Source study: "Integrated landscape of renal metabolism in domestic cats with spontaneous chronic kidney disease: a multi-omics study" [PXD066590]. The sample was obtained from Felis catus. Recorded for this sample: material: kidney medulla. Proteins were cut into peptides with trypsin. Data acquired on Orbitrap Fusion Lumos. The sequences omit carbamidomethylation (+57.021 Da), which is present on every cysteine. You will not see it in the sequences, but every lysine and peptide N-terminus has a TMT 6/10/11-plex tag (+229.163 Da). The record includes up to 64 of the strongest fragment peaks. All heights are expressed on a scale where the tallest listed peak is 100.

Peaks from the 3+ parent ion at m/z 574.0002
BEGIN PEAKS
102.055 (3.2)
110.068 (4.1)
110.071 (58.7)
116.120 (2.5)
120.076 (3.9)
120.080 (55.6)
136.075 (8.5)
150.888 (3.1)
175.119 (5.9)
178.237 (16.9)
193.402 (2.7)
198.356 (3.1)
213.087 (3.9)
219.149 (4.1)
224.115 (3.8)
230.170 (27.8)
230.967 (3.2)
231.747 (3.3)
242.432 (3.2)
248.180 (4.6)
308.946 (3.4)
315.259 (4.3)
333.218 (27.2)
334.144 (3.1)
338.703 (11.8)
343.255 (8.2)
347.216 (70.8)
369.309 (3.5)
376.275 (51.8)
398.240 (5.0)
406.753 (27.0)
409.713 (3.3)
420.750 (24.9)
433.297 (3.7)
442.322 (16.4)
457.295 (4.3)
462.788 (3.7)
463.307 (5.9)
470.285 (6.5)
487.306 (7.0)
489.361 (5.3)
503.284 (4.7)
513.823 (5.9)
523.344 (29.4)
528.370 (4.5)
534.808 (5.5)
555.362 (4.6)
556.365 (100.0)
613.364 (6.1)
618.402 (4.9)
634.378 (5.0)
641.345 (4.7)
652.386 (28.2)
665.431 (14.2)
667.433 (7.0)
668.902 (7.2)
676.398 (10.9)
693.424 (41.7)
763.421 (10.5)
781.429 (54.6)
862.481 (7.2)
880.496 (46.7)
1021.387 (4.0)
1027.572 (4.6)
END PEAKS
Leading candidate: LVNHFVEEFK
Certainty: 0.99
PTMs: only the fixed ones
Chemical formula: C76[13C]8H128N16[15N]2O20
Monoisotopic mass: 1718.9761 Da
Error: +1.5 ppm
Share of listed intensity explained: 75%
Bond coverage: 9 of 9
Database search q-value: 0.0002
From protein: Heat shock protein family A (Hsp70) member 1B (LOC105260573, A0ABI7Y0D6)
Position in protein: 237-246
Organism: Felis catus
Order taken from the database: none
Peak annotations:
- immonium E, 102.06
- immonium H, 110.07
- immonium F, 120.08
- intact tag, 230.17
- a1, 315.26
- b4-NH3++, 338.70
- b1, 343.26
- b4++, 347.22
- y1, 376.28
- b5++, 420.75
- b2, 442.32
- b6++, 470.29
- y2, 523.34
- a3, 528.37
- b7++, 534.81
- b3, 556.37
- y3-H2O, 634.38
- y3, 652.39
- a4, 665.43
- b4-NH3, 676.40
- b4, 693.42
- y4-H2O, 763.42
- y4, 781.43
- y5-H2O, 862.48
- y5, 880.50
- y6, 1027.57